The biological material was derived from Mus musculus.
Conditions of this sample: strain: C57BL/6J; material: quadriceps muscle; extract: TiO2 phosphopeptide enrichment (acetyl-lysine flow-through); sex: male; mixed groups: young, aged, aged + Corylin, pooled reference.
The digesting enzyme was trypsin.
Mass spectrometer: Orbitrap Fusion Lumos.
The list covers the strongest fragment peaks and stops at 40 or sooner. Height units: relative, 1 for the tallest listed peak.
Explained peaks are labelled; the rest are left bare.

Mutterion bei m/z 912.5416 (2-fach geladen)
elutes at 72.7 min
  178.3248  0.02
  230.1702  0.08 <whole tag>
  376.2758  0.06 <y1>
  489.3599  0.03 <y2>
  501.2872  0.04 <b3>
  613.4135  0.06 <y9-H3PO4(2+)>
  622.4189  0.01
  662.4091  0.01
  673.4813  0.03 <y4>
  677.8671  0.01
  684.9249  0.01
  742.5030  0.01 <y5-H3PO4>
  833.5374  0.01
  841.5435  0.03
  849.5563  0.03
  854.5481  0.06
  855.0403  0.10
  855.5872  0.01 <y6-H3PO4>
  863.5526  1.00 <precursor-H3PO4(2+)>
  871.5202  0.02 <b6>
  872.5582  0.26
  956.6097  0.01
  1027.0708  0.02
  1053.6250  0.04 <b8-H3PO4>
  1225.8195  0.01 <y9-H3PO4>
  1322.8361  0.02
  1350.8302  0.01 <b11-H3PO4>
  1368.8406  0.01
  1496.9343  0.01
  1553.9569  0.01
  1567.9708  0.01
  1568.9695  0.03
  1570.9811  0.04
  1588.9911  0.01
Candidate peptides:
- [+229.1629]-VGDTLRLS[+79.9663]AIIK[+229.1629]: 99%
Modified residues: a TMT 6/10/11-plex tag on the N-terminus, phosphorylation on S8 and a TMT 6/10/11-plex tag on K12
Mass error: -0.0 ppm
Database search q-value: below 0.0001
Protein match: Titin (Ttn, A2ASS6)
Taxon: Mus musculus
Order taken from the database: V1-D3, T4-R6, L7-S8, A9-I10